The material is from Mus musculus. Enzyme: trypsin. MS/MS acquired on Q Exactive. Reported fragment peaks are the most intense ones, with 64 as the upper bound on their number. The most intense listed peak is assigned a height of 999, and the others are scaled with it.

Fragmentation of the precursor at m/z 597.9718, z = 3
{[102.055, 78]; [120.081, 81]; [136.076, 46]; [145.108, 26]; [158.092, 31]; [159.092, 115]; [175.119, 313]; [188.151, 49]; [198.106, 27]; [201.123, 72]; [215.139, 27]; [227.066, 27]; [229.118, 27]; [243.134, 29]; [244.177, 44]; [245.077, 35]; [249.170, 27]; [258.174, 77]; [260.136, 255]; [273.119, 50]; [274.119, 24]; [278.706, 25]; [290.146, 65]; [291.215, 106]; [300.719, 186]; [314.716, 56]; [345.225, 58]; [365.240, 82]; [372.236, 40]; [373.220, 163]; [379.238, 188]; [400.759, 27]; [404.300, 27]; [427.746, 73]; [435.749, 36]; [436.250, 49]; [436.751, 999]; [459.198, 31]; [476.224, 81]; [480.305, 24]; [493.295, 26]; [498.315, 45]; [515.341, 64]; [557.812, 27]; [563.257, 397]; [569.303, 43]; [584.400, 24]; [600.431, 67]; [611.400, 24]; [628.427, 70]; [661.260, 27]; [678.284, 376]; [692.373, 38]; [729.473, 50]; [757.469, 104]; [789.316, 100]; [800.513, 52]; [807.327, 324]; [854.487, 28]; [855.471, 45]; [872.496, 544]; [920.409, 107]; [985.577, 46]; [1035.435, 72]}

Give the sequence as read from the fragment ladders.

The precursor at m/z 597.9718, charge 3+, has a neutral mass of 1790.894 Da.

y ladder, read from the C-terminal end, beginning with water plus a proton (19.018):
y1 175.119: +156.101 = R
y2 290.146: +115.027 = D
y3 476.224: +186.078 = W
y4 563.257: +87.033 = S
y5 678.284: +115.027 = D
y6 807.327: +129.043 = E
y7 920.409: +113.082 = L/I
y8 1035.435: +115.026 = D
Remainder from the last y ion to MH+: 756.47 = residues left unassigned

b ladder, read from the N-terminal end, beginning with a proton (1.007):
b? 515.341: +514.334 = residues left unassigned
b? 628.427: +113.086 = L/I
b? 757.469: +129.042 = E
b? 872.496: +115.027 = D
b? 985.577: +113.081 = L/I

These singly charged ions give only part of the sequence: [514.334]LEDLEDSWDR. L stands for leucine or isoleucine, which have the same mass.

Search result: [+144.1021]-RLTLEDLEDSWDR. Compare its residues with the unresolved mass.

- [+144.1021]-RLT: calculated 514.335, observed 514.334
The peptide's calculated mass is 1790.892 Da.

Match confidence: 0.99
Matched peaks: imm(E) = 102.055 | intact tag = 145.108 | y1-NH3 = 158.092 | imm(W) = 159.092 | y1 = 175.119 | internal DL-CO = 201.123 | internal LT = 215.139 | internal ED-H2O = 227.066 | internal DL = 229.118 | internal LE = 243.134 | internal ED = 245.077 | b3-H2O^2+ = 249.170 | b3^2+ = 258.174 | y2-NH3 = 273.119 | internal SW = 274.119 | y2 = 290.146 | b4^2+ = 314.716 | b5^2+ = 379.238 | b6-H2O^2+ = 427.746 | b6^2+ = 436.751 | y3-NH3 = 459.198 | y3 = 476.224 | b7^2+ = 493.295 | b3-NH3 = 498.315 | b3 = 515.341 | b8^2+ = 557.812 | y4 = 563.257 | a4 = 600.431 | b4-NH3 = 611.400 | b4 = 628.427 | y5-NH3 = 661.260 | y5 = 678.284 | a5 = 729.473 | b5 = 757.469 | y6-H2O = 789.316 | y6 = 807.327 | b6-H2O = 854.487 | b6-NH3 = 855.471 | b6 = 872.496 | y7 = 920.409 | b7 = 985.577 | y8 = 1035.435